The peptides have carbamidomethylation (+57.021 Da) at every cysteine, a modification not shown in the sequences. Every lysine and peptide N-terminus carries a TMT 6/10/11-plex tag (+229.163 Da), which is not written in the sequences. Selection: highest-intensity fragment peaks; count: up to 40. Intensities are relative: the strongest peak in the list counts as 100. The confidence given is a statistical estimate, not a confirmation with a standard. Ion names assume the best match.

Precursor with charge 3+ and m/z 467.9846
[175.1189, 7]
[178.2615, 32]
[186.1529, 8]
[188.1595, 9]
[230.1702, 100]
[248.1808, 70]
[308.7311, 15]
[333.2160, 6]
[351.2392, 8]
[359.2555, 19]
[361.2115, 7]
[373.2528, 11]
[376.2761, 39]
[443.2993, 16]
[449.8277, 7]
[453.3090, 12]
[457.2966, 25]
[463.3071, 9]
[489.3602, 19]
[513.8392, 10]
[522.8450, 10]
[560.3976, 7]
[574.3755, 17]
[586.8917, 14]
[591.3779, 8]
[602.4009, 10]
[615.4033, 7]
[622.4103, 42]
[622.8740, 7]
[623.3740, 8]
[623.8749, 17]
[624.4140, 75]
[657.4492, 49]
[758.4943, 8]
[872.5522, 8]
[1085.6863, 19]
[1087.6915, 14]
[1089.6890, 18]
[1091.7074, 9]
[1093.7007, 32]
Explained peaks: tag ion = 230.1702 | b3^2 = 373.2528 | y1 = 376.2761 | b5^2 = 457.2966 | y2 = 489.3602 | b6^2 = 513.8392 | y3 = 560.3976 | y4 = 657.4492 | y5 = 758.4943
Best hit: GKTPALK
Confidence in the match: almost certain
Theoretical neutral mass: 1400.9324 Da | Mass error: -0.3 ppm | Matched intensity: 33% | Bond coverage: 5 of 6 | Observed mass: 1400.932 Da | Stretches of unproven order: G1-K2

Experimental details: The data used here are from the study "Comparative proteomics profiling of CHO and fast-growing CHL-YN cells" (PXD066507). Sample origin: Cricetulus griseus. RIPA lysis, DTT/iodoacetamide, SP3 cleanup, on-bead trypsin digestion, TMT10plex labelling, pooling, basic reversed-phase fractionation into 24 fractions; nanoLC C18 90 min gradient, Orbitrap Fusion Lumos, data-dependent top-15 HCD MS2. Conditions of this sample: tmt channels: CHO-K1-IgG cells, CHL-YN-IgG cells, lung tissue (triplicates); fraction: 23. Digest: trypsin. Which instrument and fragmentation? Orbitrap Fusion Lumos and HCD.